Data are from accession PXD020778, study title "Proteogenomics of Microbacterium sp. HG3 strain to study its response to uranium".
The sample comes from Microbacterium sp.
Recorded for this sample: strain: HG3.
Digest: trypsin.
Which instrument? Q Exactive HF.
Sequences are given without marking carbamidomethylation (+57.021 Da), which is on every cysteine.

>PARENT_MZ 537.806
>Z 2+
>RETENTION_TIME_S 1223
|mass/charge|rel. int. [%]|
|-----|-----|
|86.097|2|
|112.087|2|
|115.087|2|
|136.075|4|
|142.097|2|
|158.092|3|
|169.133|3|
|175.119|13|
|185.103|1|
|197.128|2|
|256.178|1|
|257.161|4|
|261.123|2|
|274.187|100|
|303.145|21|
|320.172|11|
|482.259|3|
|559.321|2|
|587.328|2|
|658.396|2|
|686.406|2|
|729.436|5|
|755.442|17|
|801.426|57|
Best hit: YRPVAVDVR (prob. 99%)
Cleavages seen: 6 of 8; Order not fixed by the main ion series: Y1-R2, P3-V4
Peak identities:
- y1, 175.119
- y2, 274.187
- y5, 559.321
- y7, 755.442
- b2, 320.172
- b5, 587.328
- b6, 686.406
- b7, 801.426
- y1-NH3, 158.092
- y2-H2O, 256.178
- y2-NH3, 257.161
- b2-NH3, 303.145
- int(PV-CO), 169.133
- int(PV), 197.128
- int(PVAVD), 482.259
- immonium R-NH3, 112.087
- immonium Y, 136.075